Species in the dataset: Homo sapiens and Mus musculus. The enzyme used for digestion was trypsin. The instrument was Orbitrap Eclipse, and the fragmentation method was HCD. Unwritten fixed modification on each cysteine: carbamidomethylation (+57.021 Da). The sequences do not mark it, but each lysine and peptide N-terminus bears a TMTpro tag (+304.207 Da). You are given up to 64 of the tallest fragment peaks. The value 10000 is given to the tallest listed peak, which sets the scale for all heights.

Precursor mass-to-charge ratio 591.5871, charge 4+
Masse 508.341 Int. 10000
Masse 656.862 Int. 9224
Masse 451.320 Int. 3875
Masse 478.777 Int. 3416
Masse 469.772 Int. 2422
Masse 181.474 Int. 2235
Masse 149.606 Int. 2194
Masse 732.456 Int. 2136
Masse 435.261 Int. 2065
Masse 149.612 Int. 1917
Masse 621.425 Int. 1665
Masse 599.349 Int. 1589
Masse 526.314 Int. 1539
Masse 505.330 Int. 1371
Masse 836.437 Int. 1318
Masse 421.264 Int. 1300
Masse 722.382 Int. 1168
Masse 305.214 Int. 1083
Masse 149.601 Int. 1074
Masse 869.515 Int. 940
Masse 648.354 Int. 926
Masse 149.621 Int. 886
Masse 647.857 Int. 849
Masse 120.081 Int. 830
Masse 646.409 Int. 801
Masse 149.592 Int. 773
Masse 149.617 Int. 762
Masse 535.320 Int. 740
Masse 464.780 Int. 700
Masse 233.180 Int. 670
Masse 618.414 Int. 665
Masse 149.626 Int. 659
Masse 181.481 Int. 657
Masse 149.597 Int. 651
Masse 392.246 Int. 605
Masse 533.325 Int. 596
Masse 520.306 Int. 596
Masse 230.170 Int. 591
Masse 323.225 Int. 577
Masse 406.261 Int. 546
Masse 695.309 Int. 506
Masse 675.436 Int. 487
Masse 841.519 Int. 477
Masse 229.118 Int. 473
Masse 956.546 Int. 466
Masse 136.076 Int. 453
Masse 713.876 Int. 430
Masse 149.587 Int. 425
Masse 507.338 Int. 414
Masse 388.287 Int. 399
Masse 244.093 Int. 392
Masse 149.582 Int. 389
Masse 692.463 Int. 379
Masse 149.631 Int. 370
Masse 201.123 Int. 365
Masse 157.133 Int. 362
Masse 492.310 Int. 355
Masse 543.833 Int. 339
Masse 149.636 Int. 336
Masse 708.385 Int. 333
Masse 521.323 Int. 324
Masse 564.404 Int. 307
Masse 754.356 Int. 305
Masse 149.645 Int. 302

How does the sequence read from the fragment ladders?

The precursor ion at m/z 591.5871 carries charge 4+, so its neutral mass is 2362.319 Da.

y ions in order from the C-terminus, measured from water plus a proton (19.018):
y1 451.320: +432.302 = K(+304.21)
y2 508.341: +57.021 = G
y3 621.425: +113.084 = L/I
y4 692.463: +71.038 = A
Last y ion to whole peptide (MH+): 1670.86 = residues not identified by this step

b ladder from the N-terminus, baseline proton = 1.007:
b1 406.261: +405.254 = T with the terminal +304.21
b2 505.330: +99.069 = V
b3 618.414: +113.084 = L/I
b4 675.436: +57.022 = G
b5 732.456: +57.020 = G
b6 869.515: +137.059 = H
b7 956.546: +87.031 = S

The complement of y 692.463 lies 715.32 from b 956.546: residues not identified by this step

Combined: TVLGGHS[gap 715.32]ALGK. These steps give only the mass of each gap. Mass does not tell L from I, so L stands for either.

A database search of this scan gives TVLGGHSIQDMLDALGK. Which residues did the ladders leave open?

- IQDMLD: calculated 715.321, observed 715.32
Its calculated mass is 2362.318 Da, and the precursor gives 2362.319.

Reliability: 0.99
Fragment matches:
SI internal: 201.123
LD internal: 229.118
QD internal: 244.093
cleaved tag: 305.214
b1: 406.261
b6²⁺: 435.261
y1: 451.320
b7-H2O²⁺: 469.772
b7²⁺: 478.777
b2: 505.330
y2: 508.341
y7²⁺: 526.314
b8²⁺: 535.320
b9²⁺: 599.349
b3: 618.414
y3: 621.425
y9²⁺: 647.857
b10-NH3²⁺: 648.354
b10²⁺: 656.862
b4: 675.436
y4: 692.463
b11-NH3²⁺: 713.876
b11²⁺: 722.382
b5: 732.456
b13²⁺: 836.437
a6: 841.519
b6: 869.515
b7: 956.546